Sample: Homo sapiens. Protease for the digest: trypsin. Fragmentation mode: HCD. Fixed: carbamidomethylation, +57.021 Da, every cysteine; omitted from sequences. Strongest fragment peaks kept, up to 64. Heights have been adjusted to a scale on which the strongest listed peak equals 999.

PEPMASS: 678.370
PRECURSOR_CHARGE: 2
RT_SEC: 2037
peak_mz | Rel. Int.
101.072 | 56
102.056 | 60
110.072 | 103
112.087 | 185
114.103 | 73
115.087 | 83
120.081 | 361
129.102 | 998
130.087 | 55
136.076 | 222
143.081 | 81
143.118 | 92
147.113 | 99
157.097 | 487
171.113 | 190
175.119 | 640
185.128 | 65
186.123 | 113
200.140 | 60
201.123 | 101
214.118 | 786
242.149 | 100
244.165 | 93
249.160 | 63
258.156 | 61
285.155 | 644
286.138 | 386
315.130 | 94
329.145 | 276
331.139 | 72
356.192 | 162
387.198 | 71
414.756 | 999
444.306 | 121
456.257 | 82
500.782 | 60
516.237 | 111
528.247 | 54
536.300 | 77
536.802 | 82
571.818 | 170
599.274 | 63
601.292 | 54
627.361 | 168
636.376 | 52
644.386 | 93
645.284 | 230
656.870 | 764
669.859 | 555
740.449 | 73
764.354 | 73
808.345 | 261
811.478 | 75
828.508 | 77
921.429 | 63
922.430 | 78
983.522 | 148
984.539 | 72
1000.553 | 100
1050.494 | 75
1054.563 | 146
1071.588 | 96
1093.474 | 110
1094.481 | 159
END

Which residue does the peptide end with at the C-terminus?
Arginine, R.

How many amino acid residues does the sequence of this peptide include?
13 residues long.

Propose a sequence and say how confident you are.
[+43.0058]-GLAAGDAIAEIRR
Conf.: 90%
Alternative assignments: none close

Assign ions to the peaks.
102.06	E immonium
112.09	R-NH3 immonium
115.09	internal-AA-CO
143.08	internal-AA
175.12	y1
185.13	internal-LA
186.12	a2
214.12	b2
285.16	b3
315.13	internal-AAGD
356.19	b4
414.76	y7²⁺
444.31	y3
500.78	y9²⁺
528.25	b6
536.30	y10²⁺
536.80	y10²⁺ isotope
571.82	y11²⁺
599.27	b7
627.36	y5-NH3
644.39	y5
669.86	parent-NH3²⁺
740.45	y6-NH3
811.48	y7-NH3
828.51	y7
983.52	y9-NH3
1000.55	y9
1054.56	y10-NH3
1071.59	y10

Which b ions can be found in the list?
b2, b3, b4, b6 and b7.

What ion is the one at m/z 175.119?
The ion y1 gives the peak at m/z 175.119; it corresponds to the last residue (R), charge 1+.

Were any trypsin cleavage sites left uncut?
Cleavage did not occur after R12; the total is 1.